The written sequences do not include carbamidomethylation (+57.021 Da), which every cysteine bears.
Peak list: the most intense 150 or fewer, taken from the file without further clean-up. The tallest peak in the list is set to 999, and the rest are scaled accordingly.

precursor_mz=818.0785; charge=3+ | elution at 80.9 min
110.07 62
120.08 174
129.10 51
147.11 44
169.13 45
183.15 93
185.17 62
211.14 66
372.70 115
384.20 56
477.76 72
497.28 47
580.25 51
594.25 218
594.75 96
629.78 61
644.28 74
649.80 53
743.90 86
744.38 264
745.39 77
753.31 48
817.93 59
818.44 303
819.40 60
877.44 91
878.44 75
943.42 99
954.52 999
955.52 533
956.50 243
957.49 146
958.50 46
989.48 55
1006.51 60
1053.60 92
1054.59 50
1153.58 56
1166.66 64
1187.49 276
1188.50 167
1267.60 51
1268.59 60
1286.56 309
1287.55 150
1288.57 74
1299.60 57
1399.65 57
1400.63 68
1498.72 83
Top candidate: TFHEEEGIDEVIVPLPTWNAR
ID confidence: 0.90
Modifications: none | Chemical formula: C111H166N28O35 | Precursor error: +2.7 ppm | Share of listed intensity explained: 66% | Bond coverage: 7 of 20 | Protein's organism: Mus musculus
Fragment assignments: 744.38 (y6) | 372.70 (y6(2+)) | 954.52 (y8) | 477.76 (y8(2+)) | 1053.60 (y9) | 1166.66 (y10) | 644.28 (b5) | 943.42 (b8) | 1187.49 (b10) | 594.25 (b10(2+)) | 1286.56 (b11) | 1399.65 (b12) | 1498.72 (b13) | 183.15 (internal-PL-CO) | 211.14 (internal-PL) | 110.07 (imm(H)) | 120.08 (imm(F)) | 594.75 (b10(2+) M+1) | 745.39 (y6 M+1) | 955.52 (y8 M+1) | 1188.50 (b10 M+1) | 1287.55 (b11 M+1)

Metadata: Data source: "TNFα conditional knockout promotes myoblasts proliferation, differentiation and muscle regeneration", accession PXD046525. The sample originates from Mus musculus. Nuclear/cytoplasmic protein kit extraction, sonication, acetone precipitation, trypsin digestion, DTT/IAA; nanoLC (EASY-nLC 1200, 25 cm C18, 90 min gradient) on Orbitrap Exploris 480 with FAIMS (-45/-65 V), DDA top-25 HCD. The digest was prepared with trypsin. Fragment spectra were generated by HCD and measured on Orbitrap Exploris 480.